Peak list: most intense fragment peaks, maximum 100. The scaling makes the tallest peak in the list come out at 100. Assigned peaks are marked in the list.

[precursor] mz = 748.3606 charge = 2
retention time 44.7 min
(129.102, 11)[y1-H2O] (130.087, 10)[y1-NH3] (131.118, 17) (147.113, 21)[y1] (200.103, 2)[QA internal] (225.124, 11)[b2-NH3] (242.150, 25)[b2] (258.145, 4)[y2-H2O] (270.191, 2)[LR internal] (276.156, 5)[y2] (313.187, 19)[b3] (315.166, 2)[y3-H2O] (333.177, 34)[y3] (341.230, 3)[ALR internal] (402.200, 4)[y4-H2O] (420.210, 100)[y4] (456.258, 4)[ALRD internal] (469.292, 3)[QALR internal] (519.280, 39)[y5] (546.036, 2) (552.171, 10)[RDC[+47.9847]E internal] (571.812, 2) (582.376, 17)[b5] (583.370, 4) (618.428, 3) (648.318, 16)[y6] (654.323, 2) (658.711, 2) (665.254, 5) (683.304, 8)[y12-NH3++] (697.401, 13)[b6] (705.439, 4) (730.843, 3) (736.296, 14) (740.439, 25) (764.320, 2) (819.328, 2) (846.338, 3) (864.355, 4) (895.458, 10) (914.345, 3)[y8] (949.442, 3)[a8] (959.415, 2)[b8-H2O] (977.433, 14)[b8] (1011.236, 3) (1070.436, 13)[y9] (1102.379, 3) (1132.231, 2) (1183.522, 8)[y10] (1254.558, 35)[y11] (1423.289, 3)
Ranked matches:
- IQALRDC[+47.9847]EVSGEK 90%
Modifications: trioxidation on C7
Formula: C59H102N18O25S
Monoisotopic mass: 1494.6984 Da
Bonds covered: 11 of 12
From protein: Mitotic checkpoint serine/threonine-protein kinase bub-1 (bub-1, Q21776)
Protein positions: 677-689

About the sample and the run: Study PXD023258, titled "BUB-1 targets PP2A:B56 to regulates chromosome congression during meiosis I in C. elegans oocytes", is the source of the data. The sample under study is from Caenorhabditis elegans. GFP-nanobody immunoprecipitation of GFP::BUB-1 from embryo lysate; SDS-PAGE, in-gel DTT/IAA reduction-alkylation and trypsin digestion; Zr-IMAC phosphopeptide enrichment; nanoLC C18 on Q Exactive Plus, DDA top 15; Mascot search. The sample: material: embryo extract; genotype: endogenous GFP-tagged BUB-1; treatment: GFP nanobody pull-down. Cleaved with trypsin. The measurements were made on Q Exactive Plus.